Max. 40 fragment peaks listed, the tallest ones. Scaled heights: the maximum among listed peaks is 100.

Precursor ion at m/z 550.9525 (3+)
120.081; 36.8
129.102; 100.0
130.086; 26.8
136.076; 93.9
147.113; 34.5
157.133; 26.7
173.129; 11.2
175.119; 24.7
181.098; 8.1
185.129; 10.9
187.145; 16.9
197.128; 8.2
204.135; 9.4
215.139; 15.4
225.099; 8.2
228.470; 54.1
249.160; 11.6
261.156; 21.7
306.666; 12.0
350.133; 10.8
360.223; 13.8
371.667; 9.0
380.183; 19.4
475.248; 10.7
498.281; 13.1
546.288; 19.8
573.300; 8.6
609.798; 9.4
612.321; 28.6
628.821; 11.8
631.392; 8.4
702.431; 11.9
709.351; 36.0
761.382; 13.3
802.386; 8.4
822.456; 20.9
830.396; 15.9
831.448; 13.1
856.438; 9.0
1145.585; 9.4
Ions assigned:
| m/z | ion |
|---|---|
| 136.076 | imm. Y |
| 175.119 | y1 |
| 187.145 | a2 |
| 215.139 | b2 |
| 702.431 | y6 |
| 628.821 | y11-NH3^2 |
| 1145.585 | y10 |
| 573.300 | y10^2 |
| 631.392 | y5 |
| 802.386 | b7-H2O |
| 197.128 | b2-H2O |
Match: LTYQNAEEASQIKR [90%]
Intensity explained: 26%
Cleavages seen: 5 of 13
Protein: Zinc finger protein 518B (ZNF518B, Q9C0D4)
Location: 992-1005
Likely also present: NRVQNM[+15.9949]ALYADVGGK (3+, m/z 551.28): y1 147.113, y2 204.135, y3 261.156, y4 360.223, b4 498.281, y6 546.288, b5 612.321, y7 709.351, b7 830.396

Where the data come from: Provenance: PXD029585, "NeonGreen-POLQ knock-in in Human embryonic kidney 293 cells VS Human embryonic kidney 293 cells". The biological material was derived from Homo sapiens. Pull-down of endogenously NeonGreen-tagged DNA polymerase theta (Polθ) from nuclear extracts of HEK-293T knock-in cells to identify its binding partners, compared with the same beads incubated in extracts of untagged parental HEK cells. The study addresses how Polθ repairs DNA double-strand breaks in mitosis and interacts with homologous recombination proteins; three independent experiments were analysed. Experimental condition: strain: HEK-293T; material: nuclear extract; extract: mNeonGreen-Trap immunoprecipitation. Enzyme used for proteolysis: trypsin. Peptides were fragmented with HCD and the spectra were recorded on Orbitrap Exploris 480.